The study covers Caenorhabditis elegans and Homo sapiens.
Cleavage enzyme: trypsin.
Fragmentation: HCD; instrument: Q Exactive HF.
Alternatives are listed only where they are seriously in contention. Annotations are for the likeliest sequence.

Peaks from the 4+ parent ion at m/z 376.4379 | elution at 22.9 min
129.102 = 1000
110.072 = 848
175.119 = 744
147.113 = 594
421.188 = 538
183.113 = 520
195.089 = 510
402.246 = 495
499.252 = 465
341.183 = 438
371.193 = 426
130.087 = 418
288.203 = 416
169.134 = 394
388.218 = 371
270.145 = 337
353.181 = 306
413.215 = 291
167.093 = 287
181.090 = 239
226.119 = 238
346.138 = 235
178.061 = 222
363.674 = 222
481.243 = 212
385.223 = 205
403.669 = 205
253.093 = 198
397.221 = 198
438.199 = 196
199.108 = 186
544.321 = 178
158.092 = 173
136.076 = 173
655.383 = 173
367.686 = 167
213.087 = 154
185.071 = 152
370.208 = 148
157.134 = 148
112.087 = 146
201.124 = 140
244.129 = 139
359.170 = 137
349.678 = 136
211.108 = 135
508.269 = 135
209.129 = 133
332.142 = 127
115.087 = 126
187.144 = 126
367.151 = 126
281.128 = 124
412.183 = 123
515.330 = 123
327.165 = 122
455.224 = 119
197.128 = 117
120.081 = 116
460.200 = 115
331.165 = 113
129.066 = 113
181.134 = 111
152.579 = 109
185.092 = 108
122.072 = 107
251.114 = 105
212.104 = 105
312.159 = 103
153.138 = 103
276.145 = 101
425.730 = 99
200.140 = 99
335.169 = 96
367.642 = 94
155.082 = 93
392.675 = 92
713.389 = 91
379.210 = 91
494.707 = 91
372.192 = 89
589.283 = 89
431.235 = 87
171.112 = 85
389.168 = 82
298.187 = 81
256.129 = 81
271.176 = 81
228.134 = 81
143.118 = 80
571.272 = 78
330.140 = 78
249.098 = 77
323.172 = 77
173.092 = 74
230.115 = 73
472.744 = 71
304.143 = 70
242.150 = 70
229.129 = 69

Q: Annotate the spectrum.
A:
* 175.119 = y1
* 288.203 = y2
* 402.246 = y3
* 515.330 = y4
* 372.192 = y9^3
* 195.089 = b2
* 389.168 = b4
* 589.283 = b6
* 363.674 = b7^2
* 421.188 = b8^2
* 281.128 = b8^3
* 494.707 = b9^2
* 330.140 = b9^3
* 158.092 = y1-17
* 271.176 = y2-17
* 385.223 = y3-17
* 323.172 = y5-17^2
* 713.389 = y6-64
* 571.272 = b6-18
* 412.183 = b8-18^2
* 167.093 = a2
* 110.072 = imm. H
* 112.087 = imm. R-17

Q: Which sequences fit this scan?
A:
- GHGHTVHDM(+15.99)INLR, probability 0.99

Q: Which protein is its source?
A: Alkyldihydroxyacetonephosphate synthase (ads-1, O45218, Caenorhabditis elegans), residues 115 to 127.

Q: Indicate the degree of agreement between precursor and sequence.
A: Compared with the calculated m/z (376.4375), the error amounts to +1.1 ppm.